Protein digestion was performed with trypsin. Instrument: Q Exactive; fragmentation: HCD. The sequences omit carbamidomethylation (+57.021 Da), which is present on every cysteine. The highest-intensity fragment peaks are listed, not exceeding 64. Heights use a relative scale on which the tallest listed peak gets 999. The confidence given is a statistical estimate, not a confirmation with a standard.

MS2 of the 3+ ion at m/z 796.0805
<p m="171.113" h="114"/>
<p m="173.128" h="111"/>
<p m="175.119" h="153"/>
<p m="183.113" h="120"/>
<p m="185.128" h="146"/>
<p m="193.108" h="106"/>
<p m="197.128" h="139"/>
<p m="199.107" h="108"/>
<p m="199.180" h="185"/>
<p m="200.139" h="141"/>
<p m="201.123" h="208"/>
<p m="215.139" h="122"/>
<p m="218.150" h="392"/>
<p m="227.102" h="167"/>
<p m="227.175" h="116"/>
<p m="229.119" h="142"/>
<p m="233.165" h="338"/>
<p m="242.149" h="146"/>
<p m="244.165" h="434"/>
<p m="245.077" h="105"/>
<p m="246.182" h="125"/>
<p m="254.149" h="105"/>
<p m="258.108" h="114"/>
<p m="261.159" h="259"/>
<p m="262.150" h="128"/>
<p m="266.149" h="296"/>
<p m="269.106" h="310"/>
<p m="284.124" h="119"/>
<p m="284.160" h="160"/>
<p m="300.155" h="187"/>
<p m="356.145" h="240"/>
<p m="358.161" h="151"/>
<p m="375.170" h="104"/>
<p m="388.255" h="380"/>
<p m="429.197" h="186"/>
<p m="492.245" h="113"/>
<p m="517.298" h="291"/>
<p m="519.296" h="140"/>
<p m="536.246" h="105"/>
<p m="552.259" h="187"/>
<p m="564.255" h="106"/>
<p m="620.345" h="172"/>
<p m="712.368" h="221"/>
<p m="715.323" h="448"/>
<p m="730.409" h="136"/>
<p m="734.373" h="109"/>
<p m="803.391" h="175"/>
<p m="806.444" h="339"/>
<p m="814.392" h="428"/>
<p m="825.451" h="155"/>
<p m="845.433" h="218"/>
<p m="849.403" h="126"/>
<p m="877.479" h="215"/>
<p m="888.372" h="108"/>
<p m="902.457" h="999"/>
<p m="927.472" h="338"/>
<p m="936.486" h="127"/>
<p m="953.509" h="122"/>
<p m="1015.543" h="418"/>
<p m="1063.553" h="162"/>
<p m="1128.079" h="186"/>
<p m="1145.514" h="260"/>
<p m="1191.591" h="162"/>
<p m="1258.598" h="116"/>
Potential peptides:
#1 LADELGCEVTGLLLGDNVEGIAK [confident]
Elemental formula: C102H172N26O37S | Precursor mass error: +4.2 ppm | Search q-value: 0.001 | Measured neutral mass: 2385.220 Da | Stretches of unproven order: L1-A2, L5-E8, V9-G11, N17-V18, G20-I21, A22-K23
Ion assignments:
| m/z | ion |
|---|---|
| 218.150 | y2 |
| 388.255 | y4 |
| 517.298 | y5 |
| 730.409 | y7 |
| 845.433 | y8 |
| 902.457 | y9 |
| 1015.543 | y10 |
| 185.128 | b2 |
| 300.155 | b3 |
| 429.197 | b4 |
| 888.372 | b8 |
| 1145.514 | b11 |
| 1258.598 | b12 |
| 200.139 | y2-H2O |
| 201.123 | y2-NH3 |
| 242.149 | int. GIA |
| 358.161 | int. DEL |